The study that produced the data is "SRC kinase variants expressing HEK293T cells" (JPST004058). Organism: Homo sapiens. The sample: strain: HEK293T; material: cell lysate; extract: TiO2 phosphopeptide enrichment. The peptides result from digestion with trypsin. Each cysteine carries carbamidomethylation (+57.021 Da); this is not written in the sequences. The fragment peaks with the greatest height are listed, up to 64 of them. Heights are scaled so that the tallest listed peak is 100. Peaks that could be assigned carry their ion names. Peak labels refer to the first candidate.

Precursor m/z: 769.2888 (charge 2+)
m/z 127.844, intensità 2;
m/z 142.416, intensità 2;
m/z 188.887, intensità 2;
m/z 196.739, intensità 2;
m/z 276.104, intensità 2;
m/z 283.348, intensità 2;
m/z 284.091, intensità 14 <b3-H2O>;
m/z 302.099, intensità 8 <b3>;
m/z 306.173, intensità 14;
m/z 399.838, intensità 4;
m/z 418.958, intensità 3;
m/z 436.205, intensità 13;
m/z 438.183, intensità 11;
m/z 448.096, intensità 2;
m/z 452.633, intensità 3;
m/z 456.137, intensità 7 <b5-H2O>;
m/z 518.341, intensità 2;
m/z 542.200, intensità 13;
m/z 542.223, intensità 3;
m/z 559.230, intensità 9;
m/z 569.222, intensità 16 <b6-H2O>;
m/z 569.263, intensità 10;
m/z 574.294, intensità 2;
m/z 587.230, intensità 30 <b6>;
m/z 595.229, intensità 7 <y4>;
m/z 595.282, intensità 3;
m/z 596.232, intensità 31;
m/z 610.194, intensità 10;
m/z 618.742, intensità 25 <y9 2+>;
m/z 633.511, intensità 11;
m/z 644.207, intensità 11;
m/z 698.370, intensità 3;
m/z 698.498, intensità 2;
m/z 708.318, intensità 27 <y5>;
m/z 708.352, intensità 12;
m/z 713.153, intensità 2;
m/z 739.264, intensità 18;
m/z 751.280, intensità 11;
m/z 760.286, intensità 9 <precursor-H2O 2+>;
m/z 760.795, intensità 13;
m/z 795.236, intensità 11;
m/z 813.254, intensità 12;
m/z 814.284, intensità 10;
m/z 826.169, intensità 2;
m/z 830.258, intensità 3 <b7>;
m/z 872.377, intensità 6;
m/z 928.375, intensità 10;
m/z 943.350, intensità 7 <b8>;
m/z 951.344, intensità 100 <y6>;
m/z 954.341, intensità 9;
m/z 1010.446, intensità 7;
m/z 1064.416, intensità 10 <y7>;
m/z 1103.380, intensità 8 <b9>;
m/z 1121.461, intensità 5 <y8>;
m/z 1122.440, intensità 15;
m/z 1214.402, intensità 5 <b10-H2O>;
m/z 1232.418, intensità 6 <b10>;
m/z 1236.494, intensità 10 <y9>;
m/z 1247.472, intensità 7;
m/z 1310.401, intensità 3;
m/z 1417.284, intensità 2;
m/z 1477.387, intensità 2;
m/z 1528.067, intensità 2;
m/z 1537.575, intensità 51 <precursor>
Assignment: ADDDGIY(ph)LCEMR (confidence 0.99)
Elemental formula: C59H93N16O26PS2
Calculated mass: 1536.5626 Da
Protein: Obscurin-like protein 1 (OBSL1, O75147)
Residues: 404-415
Taxon: Homo sapiens
Observed mass: 1536.563 Da